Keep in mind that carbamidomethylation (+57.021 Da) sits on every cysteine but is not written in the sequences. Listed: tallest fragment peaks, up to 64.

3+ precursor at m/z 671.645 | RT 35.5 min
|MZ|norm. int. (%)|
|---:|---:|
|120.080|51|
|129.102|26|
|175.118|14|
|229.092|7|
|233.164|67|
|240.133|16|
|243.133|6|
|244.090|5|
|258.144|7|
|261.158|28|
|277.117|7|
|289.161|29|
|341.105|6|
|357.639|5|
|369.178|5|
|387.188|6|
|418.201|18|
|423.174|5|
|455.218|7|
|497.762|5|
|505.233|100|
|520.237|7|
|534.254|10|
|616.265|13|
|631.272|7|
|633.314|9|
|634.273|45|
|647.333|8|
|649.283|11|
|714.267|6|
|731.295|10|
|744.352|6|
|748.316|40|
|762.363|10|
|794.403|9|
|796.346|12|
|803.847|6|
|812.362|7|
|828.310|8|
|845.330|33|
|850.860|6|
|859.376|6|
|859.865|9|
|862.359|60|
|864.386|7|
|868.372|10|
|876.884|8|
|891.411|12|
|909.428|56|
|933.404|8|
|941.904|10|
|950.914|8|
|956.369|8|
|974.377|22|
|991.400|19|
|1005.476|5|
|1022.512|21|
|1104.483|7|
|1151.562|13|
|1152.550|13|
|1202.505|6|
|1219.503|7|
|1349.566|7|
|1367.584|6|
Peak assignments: F immonium = 120.08 | y1 = 175.12 | int. NN = 229.09 | a2 = 233.16 | int. EK-H2O = 240.13 | int. LE = 243.13 | int. EN = 244.09 | int. EK = 258.14 | b2 = 261.16 | int. FE = 277.12 | y2 = 289.16 | int. EKE = 387.19 | y3 = 418.20 | y7-NH3++ = 423.17 | b7++ = 455.22 | y4 = 505.23 | int. KEFD = 520.24 | int. FEKE = 534.25 | y5-H2O = 616.27 | y5 = 634.27 | b5 = 647.33 | y6-NH3 = 731.30 | y6 = 748.32 | b6 = 794.40 | y13-NH3++ = 803.85 | y13++ = 812.36 | y7-NH3 = 845.33 | y7 = 862.36 | y14-NH3++ = 868.37 | y14++ = 876.88 | b7-H2O = 891.41 | b7 = 909.43 | y15-NH3++ = 941.90 | y8-NH3 = 974.38 | y8 = 991.40 | b8 = 1022.51 | y9 = 1104.48 | b9 = 1151.56 | y10 = 1219.50
Leading candidate: IFEKEFDLENNESENR, probability 99%
PTMs: none
Cleavages seen: 13 of 15
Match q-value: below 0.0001
Precursor neutral mass: 2011.913 Da

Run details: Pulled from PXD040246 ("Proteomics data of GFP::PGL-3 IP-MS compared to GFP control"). Sample from Caenorhabditis elegans. The sample: material: embryos; treatment: heat stress (26 °C); extract: GFP-Trap immunoprecipitation. Digestion protease: trypsin. The spectra come from Orbitrap Exploris 480, and fragmentation was by HCD.